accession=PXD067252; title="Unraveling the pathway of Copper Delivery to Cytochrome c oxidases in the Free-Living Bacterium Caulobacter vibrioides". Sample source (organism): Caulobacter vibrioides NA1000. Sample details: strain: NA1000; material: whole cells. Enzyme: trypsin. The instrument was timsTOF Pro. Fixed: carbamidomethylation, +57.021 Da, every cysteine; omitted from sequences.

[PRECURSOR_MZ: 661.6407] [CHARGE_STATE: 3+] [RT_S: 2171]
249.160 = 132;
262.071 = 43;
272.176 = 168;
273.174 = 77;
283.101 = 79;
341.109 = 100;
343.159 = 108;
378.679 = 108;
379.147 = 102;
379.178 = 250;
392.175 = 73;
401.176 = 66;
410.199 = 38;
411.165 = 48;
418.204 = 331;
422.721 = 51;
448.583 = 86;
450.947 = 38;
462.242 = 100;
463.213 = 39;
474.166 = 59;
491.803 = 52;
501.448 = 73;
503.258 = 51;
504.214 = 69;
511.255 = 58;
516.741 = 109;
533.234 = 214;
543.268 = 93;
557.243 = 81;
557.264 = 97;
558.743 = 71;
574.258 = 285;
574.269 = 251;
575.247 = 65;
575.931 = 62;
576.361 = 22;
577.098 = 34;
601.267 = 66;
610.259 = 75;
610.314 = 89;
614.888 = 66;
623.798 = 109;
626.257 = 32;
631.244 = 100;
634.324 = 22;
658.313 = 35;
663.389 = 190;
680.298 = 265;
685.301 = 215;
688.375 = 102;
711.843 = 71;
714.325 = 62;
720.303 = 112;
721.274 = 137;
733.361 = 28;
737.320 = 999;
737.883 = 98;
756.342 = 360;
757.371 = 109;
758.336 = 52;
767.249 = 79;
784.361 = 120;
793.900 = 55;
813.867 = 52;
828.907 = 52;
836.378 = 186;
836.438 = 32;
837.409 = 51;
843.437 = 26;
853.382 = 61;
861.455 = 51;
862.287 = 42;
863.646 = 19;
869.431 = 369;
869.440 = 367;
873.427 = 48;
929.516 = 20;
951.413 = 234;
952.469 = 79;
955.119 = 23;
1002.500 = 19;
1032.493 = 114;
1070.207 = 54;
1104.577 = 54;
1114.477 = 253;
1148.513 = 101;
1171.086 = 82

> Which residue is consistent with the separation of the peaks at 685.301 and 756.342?
The interval measures 71.041 and matches alanine (A), residue mass 71.037.

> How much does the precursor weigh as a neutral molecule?
Computed: 1981.900 Da. Method: (m/z − 1.00728) × 3.

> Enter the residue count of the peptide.
The peptide has 17 residues.

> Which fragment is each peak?
b5++	343.159
b6++	378.679
b3-NH3	392.175
y4-NH3	401.176
y4	418.204
b8++	516.741
y5	533.234
b9++	574.258
b10++	623.798
y6	680.298
b5	685.301
y13++	714.325
y7-NH3	720.303
y7	737.320
b6	756.342
y8	836.378
b7	869.431
y9	951.413
b8	1032.493
y10	1114.477

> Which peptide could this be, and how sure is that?
RHDFEALYDVGFDGEGR [0.99]

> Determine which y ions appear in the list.
y4, y5, y6, y7, y8, y9, y10 and y13.

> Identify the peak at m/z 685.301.
Assignment for m/z 685.301: b5, i.e. the first 5 residues (RHDFE), charge 1+.

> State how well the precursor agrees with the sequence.
Theory gives m/z 661.6379; the error is then +4.2 ppm.